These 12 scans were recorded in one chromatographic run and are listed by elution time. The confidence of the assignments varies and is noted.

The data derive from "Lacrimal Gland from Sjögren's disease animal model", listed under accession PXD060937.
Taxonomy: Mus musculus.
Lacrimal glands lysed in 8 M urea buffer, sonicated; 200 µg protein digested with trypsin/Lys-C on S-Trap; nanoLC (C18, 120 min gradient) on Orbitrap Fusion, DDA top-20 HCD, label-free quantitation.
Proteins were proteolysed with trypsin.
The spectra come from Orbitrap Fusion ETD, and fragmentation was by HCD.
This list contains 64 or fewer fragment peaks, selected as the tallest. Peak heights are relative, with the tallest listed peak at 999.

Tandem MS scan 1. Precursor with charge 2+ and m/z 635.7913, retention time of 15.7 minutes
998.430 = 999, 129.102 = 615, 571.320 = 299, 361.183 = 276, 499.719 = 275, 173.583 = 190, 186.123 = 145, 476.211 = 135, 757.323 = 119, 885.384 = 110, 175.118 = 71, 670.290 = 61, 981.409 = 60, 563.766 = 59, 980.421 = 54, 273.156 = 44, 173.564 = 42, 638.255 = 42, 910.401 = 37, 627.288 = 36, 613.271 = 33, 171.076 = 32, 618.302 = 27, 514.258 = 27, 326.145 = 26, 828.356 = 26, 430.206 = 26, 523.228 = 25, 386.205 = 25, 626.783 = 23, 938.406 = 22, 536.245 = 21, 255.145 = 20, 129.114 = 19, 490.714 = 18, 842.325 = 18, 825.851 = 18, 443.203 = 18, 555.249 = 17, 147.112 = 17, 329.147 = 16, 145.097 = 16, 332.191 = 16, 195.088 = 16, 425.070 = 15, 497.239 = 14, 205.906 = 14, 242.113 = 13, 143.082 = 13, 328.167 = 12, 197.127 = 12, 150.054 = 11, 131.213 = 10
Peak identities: none
Putative peptide: no peptide assigned

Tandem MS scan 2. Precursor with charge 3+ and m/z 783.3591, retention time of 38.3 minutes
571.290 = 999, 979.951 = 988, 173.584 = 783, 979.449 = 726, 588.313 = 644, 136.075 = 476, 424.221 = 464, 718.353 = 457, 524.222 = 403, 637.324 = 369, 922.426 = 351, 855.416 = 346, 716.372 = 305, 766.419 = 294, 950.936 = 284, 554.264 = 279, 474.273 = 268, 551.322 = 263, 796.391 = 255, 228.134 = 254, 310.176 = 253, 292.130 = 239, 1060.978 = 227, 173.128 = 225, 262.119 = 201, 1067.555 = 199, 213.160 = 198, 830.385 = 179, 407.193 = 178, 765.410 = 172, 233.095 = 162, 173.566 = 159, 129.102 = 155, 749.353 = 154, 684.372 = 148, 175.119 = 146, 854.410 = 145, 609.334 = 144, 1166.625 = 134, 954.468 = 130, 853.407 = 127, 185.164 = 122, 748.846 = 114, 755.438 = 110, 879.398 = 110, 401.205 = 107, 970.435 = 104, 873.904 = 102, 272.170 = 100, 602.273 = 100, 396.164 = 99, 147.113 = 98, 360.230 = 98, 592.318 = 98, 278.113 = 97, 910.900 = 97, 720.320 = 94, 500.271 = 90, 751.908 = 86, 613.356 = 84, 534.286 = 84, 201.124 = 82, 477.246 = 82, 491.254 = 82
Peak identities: y1 175.119, y4 491.254, b3 424.221, b4 571.290, b5 718.353, Y immonium 136.075
Putative peptide: IYFFFMEREEGSSSFTQSR
Match confidence: 0.25
Close rivals: VVFC(mmts)M(ox)DRALEFAPAC(mmts)HRFK [0.10]

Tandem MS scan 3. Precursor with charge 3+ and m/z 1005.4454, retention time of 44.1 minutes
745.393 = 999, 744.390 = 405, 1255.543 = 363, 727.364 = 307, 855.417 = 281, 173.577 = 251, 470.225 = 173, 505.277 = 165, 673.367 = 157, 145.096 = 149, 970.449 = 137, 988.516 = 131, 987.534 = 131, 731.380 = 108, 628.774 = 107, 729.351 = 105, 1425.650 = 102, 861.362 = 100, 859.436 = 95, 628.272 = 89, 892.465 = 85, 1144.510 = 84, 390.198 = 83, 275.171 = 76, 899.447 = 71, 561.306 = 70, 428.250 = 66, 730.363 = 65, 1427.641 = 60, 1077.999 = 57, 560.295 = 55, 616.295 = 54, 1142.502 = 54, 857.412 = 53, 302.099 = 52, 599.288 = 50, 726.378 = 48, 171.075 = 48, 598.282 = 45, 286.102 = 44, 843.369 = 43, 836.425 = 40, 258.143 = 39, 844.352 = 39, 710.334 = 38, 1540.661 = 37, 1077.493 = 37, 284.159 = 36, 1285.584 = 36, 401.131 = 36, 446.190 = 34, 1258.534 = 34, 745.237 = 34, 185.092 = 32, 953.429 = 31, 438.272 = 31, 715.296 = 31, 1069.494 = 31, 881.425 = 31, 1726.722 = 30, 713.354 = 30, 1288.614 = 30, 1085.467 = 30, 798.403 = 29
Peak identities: none
Putative peptide: unassigned

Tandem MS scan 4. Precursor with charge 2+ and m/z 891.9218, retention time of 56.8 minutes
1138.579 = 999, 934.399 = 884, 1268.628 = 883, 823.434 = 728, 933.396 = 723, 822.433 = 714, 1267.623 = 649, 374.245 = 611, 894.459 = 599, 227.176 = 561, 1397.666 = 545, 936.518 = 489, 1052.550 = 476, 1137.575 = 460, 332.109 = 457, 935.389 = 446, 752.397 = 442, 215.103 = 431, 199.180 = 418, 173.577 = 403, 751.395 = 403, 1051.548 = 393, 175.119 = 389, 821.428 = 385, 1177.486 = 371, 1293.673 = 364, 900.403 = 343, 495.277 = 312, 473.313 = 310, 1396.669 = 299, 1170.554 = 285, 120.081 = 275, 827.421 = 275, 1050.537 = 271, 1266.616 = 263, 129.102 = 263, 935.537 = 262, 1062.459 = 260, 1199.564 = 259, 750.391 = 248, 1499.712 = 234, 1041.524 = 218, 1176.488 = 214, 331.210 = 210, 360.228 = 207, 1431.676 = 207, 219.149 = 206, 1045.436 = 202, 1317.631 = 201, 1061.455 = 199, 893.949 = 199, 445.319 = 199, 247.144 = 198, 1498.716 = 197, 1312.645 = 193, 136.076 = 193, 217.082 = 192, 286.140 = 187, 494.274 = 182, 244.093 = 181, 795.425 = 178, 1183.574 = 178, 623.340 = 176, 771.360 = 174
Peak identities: y12 1267.623, y13 1396.669, b3 286.140, b9 934.399, y1-H2O 129.102, Y immonium 136.076, y12 M+1 1268.628
Putative peptide: GEVTESTETNYAPVASK
Match confidence: 0.45
Close rivals: none
Probable co-eluting peptide: VDATEESDLAQQYGVR/2 at m/z 890.92, with y1 175.119, b2 215.103, y3 331.210, y4 494.274, y6 750.391, y7 821.428

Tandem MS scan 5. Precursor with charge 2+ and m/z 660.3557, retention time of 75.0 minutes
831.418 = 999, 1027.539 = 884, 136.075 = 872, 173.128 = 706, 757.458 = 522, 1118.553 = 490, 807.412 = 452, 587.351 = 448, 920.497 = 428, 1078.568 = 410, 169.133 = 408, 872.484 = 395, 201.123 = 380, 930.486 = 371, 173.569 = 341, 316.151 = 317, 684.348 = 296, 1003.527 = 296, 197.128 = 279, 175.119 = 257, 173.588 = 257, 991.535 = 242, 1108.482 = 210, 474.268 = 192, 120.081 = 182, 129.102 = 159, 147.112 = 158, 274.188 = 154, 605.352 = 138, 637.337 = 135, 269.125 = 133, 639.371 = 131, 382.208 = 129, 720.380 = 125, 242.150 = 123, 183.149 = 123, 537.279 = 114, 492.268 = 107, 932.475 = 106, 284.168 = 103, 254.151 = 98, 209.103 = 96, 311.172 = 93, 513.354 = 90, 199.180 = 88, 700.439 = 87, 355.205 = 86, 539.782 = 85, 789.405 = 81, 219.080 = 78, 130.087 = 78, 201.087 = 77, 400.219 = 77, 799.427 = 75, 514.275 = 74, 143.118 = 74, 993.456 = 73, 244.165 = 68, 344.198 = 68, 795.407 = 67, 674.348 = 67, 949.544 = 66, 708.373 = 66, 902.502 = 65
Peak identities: y1 175.119, y7 920.497, y8 991.535, y9 1078.568, y9++ 539.782, b2 242.150, b4 400.219, b3-H2O 311.172, b4-H2O 382.208
Putative peptide: QISAM(ox)ELSLRR
Match confidence: 0.45
Close rivals: none
Probable co-eluting peptide: SLDMDGIIAEVR/2 at m/z 659.84, with b2 201.123, y2 274.188, b3 316.151, y4 474.268, y5 587.351, y6 700.439, y7 757.458, y8 872.484, y9 1003.527, y10 1118.553

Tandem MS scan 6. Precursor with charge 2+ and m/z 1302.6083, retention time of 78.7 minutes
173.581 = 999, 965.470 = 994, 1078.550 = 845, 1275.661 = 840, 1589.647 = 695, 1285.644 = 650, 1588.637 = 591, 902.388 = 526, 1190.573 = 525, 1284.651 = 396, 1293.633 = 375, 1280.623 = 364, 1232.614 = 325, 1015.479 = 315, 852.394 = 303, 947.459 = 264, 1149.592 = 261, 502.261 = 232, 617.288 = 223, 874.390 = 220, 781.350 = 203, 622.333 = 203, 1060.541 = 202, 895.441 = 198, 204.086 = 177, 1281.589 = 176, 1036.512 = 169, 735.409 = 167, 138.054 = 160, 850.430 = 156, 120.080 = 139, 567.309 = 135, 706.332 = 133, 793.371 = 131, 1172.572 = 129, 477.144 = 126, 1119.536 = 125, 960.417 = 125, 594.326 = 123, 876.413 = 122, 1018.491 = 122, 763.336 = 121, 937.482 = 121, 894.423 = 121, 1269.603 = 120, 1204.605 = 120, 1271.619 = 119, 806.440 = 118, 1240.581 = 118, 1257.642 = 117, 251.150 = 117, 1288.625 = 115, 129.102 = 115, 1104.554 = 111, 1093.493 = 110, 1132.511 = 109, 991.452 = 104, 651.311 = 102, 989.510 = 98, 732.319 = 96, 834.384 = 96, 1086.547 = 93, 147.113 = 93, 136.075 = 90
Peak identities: none
Putative peptide: not identified

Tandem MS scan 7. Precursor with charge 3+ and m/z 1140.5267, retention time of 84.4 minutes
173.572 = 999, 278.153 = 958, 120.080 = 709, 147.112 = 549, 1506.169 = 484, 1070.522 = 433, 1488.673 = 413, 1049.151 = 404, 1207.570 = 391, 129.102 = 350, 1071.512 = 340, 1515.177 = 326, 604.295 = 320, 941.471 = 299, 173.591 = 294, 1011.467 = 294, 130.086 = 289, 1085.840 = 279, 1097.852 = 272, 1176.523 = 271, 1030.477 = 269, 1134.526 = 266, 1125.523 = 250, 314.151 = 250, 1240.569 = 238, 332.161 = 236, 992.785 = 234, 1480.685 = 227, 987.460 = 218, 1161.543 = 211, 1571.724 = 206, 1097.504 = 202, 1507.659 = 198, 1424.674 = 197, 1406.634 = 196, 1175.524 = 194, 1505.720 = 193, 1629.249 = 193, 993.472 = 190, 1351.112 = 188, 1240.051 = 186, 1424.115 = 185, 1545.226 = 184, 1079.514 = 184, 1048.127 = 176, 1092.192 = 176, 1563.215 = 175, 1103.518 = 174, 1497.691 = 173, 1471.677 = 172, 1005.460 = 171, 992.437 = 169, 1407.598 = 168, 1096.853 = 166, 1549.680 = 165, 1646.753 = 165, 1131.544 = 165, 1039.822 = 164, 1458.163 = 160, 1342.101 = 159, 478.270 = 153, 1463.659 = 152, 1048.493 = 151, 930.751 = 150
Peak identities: none
Putative peptide: unassigned

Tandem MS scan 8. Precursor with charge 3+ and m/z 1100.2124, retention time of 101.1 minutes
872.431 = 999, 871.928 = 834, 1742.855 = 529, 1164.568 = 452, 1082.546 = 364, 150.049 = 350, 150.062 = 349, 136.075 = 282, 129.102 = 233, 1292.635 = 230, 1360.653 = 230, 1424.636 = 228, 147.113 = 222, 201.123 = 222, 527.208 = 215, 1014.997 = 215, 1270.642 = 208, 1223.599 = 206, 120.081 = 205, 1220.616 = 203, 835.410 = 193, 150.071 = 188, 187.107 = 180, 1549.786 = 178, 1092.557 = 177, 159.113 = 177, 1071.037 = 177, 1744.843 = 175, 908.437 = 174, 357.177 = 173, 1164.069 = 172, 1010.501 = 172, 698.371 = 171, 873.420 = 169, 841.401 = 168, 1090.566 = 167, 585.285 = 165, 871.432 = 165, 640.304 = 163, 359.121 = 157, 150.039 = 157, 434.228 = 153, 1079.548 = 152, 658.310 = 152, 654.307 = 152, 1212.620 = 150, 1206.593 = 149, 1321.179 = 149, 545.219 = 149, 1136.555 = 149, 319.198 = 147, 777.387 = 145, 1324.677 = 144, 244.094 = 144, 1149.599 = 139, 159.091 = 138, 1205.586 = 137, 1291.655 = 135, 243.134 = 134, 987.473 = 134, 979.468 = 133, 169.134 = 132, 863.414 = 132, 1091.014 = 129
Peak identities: none
Putative peptide: unidentified
Seems to contain ions of: SVDDAGITVIGELGLDPGLDHMLAMETIDTAK/3 at m/z 1099.88, with y1 147.113, b2 187.107, y3 319.198, b6 545.219, y8 908.437, y10 1092.557, y11 1223.599, y12 1360.653, y16 1742.855

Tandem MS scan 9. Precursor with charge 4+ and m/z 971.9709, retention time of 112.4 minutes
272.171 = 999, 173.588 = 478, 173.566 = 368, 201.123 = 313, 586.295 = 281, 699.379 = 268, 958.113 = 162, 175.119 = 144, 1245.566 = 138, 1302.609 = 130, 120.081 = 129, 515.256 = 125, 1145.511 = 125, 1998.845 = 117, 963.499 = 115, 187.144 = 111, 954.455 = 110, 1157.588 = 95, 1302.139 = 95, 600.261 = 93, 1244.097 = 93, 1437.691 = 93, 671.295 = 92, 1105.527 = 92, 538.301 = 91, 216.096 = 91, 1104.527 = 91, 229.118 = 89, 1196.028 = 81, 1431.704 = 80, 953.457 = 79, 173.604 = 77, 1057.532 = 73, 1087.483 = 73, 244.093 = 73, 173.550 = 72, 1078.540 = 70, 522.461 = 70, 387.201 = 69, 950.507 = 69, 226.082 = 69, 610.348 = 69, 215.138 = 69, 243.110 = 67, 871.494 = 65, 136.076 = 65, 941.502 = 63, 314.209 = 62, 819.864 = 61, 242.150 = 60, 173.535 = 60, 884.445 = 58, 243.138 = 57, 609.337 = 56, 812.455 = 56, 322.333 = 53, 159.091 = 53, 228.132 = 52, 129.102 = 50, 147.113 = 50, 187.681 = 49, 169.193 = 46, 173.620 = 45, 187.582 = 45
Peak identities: none
Putative peptide: unidentified

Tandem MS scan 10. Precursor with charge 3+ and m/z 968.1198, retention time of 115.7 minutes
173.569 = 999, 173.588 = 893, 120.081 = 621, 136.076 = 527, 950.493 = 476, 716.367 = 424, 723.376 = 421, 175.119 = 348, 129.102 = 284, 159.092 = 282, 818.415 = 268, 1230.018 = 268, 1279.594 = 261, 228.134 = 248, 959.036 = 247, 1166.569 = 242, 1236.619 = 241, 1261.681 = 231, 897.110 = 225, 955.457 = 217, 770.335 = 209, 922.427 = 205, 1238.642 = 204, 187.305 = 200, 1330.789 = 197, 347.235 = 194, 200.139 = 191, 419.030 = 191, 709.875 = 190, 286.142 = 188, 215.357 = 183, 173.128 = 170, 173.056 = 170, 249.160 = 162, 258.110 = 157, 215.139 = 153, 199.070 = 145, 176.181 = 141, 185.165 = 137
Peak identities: none
Putative peptide: none found

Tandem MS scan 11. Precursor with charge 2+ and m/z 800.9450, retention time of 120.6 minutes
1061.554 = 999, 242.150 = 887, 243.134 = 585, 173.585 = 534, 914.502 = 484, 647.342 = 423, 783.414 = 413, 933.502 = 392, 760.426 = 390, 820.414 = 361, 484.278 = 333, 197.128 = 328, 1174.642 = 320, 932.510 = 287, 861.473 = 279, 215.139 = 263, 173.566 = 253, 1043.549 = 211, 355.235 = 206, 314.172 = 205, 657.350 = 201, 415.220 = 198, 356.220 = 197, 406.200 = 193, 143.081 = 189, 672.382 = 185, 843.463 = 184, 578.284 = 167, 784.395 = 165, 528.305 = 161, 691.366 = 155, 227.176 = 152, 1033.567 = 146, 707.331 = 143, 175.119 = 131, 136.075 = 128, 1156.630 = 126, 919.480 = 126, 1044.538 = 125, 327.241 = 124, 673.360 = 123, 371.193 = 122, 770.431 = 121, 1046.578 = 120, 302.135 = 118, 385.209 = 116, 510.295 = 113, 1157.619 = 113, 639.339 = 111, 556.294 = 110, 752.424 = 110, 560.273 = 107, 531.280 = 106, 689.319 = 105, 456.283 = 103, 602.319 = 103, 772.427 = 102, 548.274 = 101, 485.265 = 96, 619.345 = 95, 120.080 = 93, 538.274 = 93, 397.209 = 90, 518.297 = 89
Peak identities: none
Putative peptide: no reliable match

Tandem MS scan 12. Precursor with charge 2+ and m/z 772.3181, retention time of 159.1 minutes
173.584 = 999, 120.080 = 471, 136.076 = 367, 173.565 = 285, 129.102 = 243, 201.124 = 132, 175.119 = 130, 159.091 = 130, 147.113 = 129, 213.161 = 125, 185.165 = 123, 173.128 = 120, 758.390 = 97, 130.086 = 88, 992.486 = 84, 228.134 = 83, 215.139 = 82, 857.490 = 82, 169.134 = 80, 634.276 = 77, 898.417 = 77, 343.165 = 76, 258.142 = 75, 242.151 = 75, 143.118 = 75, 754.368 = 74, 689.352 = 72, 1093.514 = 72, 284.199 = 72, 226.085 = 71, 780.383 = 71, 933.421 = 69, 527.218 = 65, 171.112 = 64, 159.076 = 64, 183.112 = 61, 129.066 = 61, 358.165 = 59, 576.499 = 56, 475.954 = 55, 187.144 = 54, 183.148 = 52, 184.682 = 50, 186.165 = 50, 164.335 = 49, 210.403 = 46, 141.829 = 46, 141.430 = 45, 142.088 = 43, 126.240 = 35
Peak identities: none
Putative peptide: not identified